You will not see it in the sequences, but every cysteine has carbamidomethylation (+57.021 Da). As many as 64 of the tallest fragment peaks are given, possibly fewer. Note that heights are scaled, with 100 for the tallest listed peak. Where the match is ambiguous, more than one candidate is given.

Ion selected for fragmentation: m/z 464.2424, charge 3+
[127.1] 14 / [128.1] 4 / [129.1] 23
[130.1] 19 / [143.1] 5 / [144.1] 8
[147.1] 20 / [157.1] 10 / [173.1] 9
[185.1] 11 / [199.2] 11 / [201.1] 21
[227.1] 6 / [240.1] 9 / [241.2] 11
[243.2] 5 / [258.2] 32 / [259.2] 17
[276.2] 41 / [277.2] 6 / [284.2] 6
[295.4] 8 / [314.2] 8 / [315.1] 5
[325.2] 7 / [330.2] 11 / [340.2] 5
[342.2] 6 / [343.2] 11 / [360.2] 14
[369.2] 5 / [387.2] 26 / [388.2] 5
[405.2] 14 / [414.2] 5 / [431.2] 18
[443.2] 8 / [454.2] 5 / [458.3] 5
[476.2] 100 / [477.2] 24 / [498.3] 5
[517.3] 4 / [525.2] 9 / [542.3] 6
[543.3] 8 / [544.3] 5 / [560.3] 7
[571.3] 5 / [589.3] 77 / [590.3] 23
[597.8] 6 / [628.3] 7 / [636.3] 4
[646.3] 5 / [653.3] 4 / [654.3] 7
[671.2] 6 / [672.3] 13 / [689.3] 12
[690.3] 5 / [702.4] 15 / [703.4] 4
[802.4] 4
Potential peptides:
#1 ATGHIKVIT[Phospho]GGEK | 0.55
#2 AT[Phospho]GHIKVITGGEK | 0.45
Peak labels, assuming the first:
[127.1] 14 ? / [128.1] 4 ? / [129.1] 23 y1-18
[130.1] 19 ? / [143.1] 5 ? / [144.1] 8 ?
[147.1] 20 y1 / [157.1] 10 ? / [173.1] 9 b2
[185.1] 11 ? / [199.2] 11 ? / [201.1] 21 ?
[227.1] 6 ? / [240.1] 9 ? / [241.2] 11 ?
[243.2] 5 ? / [258.2] 32 y2-18 / [259.2] 17 ?
[276.2] 41 y2 / [277.2] 6 ? / [284.2] 6 ?
[295.4] 8 ? / [314.2] 8 ? / [315.1] 5 ?
[325.2] 7 ? / [330.2] 11 ? / [340.2] 5 ?
[342.2] 6 ? / [343.2] 11 ? / [360.2] 14 ?
[369.2] 5 ? / [387.2] 26 ? / [388.2] 5 ?
[405.2] 14 ? / [414.2] 5 ? / [431.2] 18 ?
[443.2] 8 ? / [454.2] 5 ? / [458.3] 5 ?
[476.2] 100 ? / [477.2] 24 ? / [498.3] 5 ?
[517.3] 4 ? / [525.2] 9 ? / [542.3] 6 ?
[543.3] 8 ? / [544.3] 5 ? / [560.3] 7 ?
[571.3] 5 y5 / [589.3] 77 ? / [590.3] 23 ?
[597.8] 6 ? / [628.3] 7 ? / [636.3] 4 ?
[646.3] 5 ? / [653.3] 4 ? / [654.3] 7 ?
[671.2] 6 ? / [672.3] 13 ? / [689.3] 12 ?
[690.3] 5 ? / [702.4] 15 ? / [703.4] 4 ?
[802.4] 4 ?

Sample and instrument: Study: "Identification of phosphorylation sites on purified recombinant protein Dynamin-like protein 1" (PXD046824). The material is from Homo sapiens. Sample details: material: purified recombinant Drp1 protein; extract: in-gel trypsin digest. Instrument used: Orbitrap Fusion. MS2 resolution: low (0.5 m/z tolerance).